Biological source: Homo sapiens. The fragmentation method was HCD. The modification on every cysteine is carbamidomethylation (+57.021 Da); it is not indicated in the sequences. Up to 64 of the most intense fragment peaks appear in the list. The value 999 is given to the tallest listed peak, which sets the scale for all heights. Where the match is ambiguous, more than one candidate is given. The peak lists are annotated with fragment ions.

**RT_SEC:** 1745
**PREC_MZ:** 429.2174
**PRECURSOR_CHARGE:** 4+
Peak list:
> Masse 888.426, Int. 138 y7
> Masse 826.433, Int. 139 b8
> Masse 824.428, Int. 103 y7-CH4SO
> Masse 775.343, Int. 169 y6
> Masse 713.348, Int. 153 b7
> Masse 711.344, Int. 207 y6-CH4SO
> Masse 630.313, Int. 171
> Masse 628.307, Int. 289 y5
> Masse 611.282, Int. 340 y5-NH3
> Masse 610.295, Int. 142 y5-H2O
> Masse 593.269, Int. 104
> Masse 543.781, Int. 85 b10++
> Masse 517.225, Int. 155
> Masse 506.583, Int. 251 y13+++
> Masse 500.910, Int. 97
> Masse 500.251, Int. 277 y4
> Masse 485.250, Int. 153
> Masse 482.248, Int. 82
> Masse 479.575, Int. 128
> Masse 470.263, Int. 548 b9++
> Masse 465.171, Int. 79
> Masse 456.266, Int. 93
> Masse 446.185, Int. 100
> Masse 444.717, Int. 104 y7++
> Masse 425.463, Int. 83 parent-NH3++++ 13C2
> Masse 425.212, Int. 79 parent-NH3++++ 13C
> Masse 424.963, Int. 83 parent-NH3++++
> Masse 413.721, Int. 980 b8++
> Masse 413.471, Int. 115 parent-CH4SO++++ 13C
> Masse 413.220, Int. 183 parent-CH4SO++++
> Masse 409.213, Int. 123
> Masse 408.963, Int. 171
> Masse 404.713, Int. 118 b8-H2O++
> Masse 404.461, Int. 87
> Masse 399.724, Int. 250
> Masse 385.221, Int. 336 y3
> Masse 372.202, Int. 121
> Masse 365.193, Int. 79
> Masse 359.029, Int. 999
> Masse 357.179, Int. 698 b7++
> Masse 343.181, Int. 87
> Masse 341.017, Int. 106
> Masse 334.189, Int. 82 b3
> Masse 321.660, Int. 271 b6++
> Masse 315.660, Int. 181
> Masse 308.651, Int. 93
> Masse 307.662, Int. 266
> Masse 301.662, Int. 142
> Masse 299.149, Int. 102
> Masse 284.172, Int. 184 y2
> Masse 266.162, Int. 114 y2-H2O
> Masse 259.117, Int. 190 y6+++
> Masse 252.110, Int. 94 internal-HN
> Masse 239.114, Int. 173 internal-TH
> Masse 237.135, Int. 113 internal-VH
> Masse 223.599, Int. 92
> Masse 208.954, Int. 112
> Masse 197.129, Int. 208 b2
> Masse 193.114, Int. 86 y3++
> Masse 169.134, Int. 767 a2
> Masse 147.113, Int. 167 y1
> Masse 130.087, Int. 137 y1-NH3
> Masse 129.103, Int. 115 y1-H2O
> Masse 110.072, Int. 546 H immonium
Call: PVHNGHALLM[+15.9949]QDTHK (very strong)
Modified residues: oxidation on M10; Precursor mass error: -0.7 ppm; Matched intensity: 68%